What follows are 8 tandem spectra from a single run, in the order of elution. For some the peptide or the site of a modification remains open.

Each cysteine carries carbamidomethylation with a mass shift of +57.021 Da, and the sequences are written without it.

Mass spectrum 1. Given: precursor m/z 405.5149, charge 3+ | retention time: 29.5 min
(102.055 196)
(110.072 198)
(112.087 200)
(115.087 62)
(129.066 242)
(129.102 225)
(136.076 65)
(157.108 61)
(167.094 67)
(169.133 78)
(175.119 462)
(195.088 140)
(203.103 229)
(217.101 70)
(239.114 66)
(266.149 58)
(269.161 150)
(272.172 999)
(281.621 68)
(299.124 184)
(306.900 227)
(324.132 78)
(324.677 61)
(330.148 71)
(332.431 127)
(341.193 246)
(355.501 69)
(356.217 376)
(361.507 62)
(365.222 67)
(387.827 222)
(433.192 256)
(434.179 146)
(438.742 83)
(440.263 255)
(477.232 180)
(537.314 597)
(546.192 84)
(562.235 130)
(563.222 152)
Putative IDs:
  QQGHEPVS(ph)PR	99%
Species: Homo sapiens | Order not fixed by the main ion series: Q1-S8
Assignments:
E immonium 102.055
H immonium 110.072
R-17 immonium 112.087
y1-18 157.108
internal GH-28 167.094
y1 175.119
internal GH 195.088
b4-18^2 217.101
b2-18 239.114
y5-98^2 269.161
y2 272.172
b5-18^2 281.621
internal GHE 324.132
b6-18^2 330.148
y3-98 341.193
b4-18 433.192
b4-17 434.179
y4-98 440.263
y5-98 537.314
b5-18 562.235
b5-17 563.222

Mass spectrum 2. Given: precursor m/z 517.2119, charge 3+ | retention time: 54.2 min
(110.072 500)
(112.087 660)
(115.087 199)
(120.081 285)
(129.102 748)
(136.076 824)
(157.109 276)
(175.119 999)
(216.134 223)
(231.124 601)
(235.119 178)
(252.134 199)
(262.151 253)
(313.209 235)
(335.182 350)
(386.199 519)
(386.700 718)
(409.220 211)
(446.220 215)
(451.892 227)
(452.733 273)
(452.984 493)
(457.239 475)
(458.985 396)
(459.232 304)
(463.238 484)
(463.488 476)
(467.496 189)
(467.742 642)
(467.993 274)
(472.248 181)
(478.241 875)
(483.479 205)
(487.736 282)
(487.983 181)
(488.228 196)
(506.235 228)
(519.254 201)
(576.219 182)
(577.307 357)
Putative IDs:
  S(ph)KHPSGSNVS(ph)FSR	35%
  SKHPSGS(ph)NVS(ph)FSR	35%
  SKHPS(ph)GSNVS(ph)FSR	25%
Same sequence; the site is what is uncertain.
Species: Homo sapiens
Assignments for the leading candidate:
H immonium 110.072
R-17 immonium 112.087
F immonium 120.081
y1-18 157.109
y1 175.119
y2 262.151
b3-98 335.182
y3 409.220
y4-98 478.241
y4 576.219
y5-98 577.307

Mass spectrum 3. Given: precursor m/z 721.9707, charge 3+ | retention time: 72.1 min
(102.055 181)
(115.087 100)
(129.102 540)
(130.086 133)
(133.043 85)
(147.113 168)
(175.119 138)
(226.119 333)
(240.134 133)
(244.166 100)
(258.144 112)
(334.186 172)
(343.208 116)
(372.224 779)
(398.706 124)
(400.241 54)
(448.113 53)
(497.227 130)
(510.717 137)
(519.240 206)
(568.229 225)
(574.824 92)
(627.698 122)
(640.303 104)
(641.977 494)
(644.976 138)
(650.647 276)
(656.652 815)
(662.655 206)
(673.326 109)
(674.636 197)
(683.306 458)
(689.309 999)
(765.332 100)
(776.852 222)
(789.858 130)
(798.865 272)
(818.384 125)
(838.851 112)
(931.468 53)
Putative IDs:
  RSRPTS(ph)EGS(ph)DIESTEPQK	65%
  RSRPT(ph)SEGS(ph)DIESTEPQK	20%
Same sequence; the site is what is uncertain.
Species: Homo sapiens
Assignments for the leading candidate:
E immonium 102.055
y1-18 129.102
y1-17 130.086
y1 147.113
y2-17 258.144
b6-98^2 334.186
y3 372.224
b7-98^2 398.706
b3 400.241
b9-98^2 510.717
b10-98^2 568.229
prec-98^3 689.309
b6 765.332
y7 818.384
y8 931.468

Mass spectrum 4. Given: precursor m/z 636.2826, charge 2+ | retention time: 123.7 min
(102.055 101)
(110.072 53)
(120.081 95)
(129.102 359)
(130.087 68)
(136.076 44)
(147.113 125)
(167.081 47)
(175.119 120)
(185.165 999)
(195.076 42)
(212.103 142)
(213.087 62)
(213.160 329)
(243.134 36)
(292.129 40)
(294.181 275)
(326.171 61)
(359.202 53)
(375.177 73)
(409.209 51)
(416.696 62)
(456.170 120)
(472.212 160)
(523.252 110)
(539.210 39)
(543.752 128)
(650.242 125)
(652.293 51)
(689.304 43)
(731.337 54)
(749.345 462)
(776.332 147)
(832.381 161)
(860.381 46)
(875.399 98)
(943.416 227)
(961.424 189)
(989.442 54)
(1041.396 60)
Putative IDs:
  VIET(ph)PENDFK	99%
Species: Homo sapiens | Order not fixed by the main ion series: V1-I2, E3-T4
Assignments:
E immonium 102.055
F immonium 120.081
y1-18 129.102
y1-17 130.087
y1 147.113
a2 185.165
b2 213.160
internal IE 243.134
y2 294.181
y6^2 375.177
y3 409.209
y7-98^2 416.696
internal PEND 456.170
y4 523.252
y5 652.293
y6-18 731.337
y6 749.345
y7-98 832.381
y8-98 961.424
y8-18 1041.396

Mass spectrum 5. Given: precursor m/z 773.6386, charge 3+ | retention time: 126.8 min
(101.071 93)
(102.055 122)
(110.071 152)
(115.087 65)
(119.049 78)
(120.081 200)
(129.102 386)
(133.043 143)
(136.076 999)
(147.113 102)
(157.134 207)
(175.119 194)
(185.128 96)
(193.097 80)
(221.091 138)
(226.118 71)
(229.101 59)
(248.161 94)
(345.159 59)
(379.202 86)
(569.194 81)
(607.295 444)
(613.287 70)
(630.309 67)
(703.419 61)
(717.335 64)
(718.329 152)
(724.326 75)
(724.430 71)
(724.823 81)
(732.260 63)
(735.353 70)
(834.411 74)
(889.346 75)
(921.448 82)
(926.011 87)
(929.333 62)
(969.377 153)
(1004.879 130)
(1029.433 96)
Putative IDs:
  YGGDSDHPS(ph)DGETSVQPMMTK	65%
  YGGDSDHPSDGET(ph)SVQPMMTK	30%
Same sequence; the site is what is uncertain.
Species: Homo sapiens
Assignments for the leading candidate:
Q immonium 101.071
E immonium 102.055
H immonium 110.071
y1-18 129.102
Y immonium 136.076
y1 147.113
a2 193.097
b2 221.091
internal QP 226.118
internal PM 229.101
y2 248.161
y3 379.202
y5 607.295
y6-17 718.329
b7 732.260
y6 735.353
y8 921.448
y20-98^2 1029.433

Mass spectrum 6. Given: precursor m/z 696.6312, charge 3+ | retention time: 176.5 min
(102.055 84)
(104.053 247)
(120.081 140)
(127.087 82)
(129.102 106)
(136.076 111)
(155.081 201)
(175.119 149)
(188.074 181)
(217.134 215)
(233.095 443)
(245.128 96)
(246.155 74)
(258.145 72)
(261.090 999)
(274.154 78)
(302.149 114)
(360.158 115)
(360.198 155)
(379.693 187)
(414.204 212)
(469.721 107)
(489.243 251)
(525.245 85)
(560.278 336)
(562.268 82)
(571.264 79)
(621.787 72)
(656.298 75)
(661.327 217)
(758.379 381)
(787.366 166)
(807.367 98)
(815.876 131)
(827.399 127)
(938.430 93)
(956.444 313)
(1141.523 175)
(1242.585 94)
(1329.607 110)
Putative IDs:
  MEVGPFSTGQES(ph)PTAENAR	99%
Species: Homo sapiens | Order not fixed by the main ion series: M1-E2, G4-S12
Assignments:
E immonium 102.055
M immonium 104.053
F immonium 120.081
internal GP-28 127.087
internal GP 155.081
y1 175.119
a2 233.095
y4^2 245.128
y2 246.155
b2 261.090
internal GPF 302.149
b3 360.158
y3 360.198
y7^2 379.693
y8-98^2 414.204
y4 489.243
y5 560.278
y11-98^2 571.264
y12-98^2 621.787
y6 661.327
y7 758.379
y15-98^2 787.366
y16-98^2 815.876
y8-98 827.399
y9-98 956.444
y11-98 1141.523
y13-98 1329.607

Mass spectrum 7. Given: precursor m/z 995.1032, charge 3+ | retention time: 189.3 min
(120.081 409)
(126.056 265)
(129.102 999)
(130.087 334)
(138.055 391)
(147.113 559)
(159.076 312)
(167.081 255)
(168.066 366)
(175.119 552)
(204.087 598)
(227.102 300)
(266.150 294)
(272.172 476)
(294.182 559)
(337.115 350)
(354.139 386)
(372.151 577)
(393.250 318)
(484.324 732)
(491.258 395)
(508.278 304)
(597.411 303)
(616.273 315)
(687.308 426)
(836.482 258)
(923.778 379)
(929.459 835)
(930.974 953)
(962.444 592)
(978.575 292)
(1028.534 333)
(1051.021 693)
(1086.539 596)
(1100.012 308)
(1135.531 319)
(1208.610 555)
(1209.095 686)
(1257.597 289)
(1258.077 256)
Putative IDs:
  TGSGS(ph)PFAGNS(ph)PAREGEQDAASLKDVFK	70%
  TGS(ph)GSPFAGNS(ph)PAREGEQDAASLKDVFK	20%
Same sequence; the site is what is uncertain.
Species: Homo sapiens
Assignments for the leading candidate:
F immonium 120.081
y1-18 129.102
y1-17 130.087
y1 147.113
b2 159.076
y2 294.182
b5-98 372.151
y3 393.250
y4-17 491.258
y4 508.278
b7-98 616.273
b8-98 687.308
y7 836.482
y17^2 930.974
prec-98^3 962.444
y9 978.575
y20-98^2 1051.021
y21-98^2 1086.539
y20^2 1100.012
y21^2 1135.531
y23-98^2 1208.610
y23^2 1257.597

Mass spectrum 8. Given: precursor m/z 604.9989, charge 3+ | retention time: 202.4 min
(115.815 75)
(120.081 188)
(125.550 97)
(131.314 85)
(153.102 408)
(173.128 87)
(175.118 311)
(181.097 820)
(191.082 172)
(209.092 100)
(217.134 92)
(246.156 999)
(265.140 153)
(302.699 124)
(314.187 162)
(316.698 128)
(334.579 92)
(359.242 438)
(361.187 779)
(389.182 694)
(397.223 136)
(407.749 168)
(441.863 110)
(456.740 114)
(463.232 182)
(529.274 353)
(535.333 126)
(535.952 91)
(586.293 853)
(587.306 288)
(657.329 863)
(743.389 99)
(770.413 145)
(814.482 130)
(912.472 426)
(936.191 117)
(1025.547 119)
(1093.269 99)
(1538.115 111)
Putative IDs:
  RVPLS(ph)PLSLLAGPADAR	99%
Species: Homo sapiens | Order not fixed by the main ion series: R1-L9, P13-A14
Assignments:
b2-17^2 120.081
y1 175.118
y3^2 181.097
y2 246.156
y5^2 265.140
b6-98^2 316.698
y3 361.187
b8-18^2 456.740
y5 529.274
b5-98 535.333
y6 586.293
y7 657.329
y8 770.413
b8-18 912.472
b9-18 1025.547

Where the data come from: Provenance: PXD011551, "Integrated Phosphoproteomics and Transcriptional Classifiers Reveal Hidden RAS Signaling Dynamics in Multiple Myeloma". The material is from Homo sapiens. Sample conditions: health: multiple myeloma; strain: MM.1S; extract: phosphopeptide enrichment (Fe3+-IMAC). Proteolysis: trypsin. Instrument: Q Exactive Plus (fragmentation by HCD).